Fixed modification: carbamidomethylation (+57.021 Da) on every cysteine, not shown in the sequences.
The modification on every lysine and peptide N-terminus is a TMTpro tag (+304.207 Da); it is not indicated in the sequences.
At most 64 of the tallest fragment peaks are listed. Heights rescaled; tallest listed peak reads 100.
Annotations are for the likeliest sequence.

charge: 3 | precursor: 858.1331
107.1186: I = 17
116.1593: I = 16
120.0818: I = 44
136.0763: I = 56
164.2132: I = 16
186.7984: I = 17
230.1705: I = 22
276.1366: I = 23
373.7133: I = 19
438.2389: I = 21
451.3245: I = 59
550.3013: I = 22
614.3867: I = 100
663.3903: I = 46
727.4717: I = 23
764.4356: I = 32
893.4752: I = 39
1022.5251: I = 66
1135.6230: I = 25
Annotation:
m/z 451.3245: y1 +K
m/z 614.3867: y2 +Y
m/z 727.4717: y3 +L
m/z 550.3013: b2 +NM
m/z 663.3903: b3 +L
m/z 764.4356: b4 +T
m/z 893.4752: b5 +E
m/z 1022.5251: b6 +E
m/z 1135.6230: b7 +L
m/z 276.1366: internal-FQ
m/z 120.0818: F immonium
m/z 136.0763: Y immonium
Top candidate: NMLTEELYGNTFQLYK
Probability: 99%
PTMs: only the fixed ones; Calculated mass: 2571.3540 Da; Explained intensity: 81%; Backbone bonds with an ion: 9 of 15; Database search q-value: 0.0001; Observed mass: 2571.377 Da; Residues whose order the peaks leave open: N1-M2, Y8-Q13

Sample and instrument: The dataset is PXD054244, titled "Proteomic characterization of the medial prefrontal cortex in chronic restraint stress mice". Sample organism: Mus musculus. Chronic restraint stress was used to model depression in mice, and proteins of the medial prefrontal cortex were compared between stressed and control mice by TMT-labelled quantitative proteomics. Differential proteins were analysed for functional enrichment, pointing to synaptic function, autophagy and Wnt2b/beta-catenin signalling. Sample conditions: material: medial prefrontal cortex. Enzyme used for proteolysis: trypsin. Mass spectrometer used: Orbitrap Fusion Lumos.